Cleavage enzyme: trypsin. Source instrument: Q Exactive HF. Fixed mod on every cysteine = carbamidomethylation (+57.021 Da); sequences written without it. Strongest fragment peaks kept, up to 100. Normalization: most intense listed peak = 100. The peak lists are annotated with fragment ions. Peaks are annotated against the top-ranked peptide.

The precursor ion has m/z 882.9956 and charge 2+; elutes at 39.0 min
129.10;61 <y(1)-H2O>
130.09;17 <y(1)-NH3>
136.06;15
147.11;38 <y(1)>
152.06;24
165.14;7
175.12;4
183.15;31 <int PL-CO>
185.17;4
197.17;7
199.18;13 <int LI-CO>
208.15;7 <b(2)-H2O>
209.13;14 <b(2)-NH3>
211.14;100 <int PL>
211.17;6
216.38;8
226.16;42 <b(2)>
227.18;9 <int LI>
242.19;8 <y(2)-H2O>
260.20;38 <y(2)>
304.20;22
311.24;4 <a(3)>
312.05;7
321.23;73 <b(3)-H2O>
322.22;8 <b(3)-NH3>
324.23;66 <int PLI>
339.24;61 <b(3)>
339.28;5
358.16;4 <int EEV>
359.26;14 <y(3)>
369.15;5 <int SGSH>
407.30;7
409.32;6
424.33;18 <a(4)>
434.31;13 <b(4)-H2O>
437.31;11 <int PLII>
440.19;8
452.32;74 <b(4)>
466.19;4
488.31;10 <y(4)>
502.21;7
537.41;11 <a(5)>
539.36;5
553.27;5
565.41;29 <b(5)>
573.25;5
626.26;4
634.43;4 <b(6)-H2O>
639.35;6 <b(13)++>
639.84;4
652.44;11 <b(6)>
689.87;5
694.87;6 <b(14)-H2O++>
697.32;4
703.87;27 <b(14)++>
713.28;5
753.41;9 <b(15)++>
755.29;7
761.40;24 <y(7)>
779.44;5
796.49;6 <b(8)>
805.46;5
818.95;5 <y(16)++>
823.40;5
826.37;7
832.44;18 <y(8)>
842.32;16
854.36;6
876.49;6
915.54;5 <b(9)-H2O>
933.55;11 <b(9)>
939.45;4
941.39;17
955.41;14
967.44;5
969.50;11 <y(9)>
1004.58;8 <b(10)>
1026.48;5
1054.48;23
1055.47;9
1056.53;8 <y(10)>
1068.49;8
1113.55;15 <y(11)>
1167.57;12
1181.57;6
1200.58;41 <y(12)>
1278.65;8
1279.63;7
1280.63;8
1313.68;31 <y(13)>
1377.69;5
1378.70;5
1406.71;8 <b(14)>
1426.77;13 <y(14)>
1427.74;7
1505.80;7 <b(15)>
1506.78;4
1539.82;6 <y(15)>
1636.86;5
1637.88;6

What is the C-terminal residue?
It is lysine (K).

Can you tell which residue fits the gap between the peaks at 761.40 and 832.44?
The separation is 71.04, consistent with alanine (A) at residue mass 71.04.

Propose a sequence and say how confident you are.
KPLIISGSHAGSEEVIK
Probability correct: 99%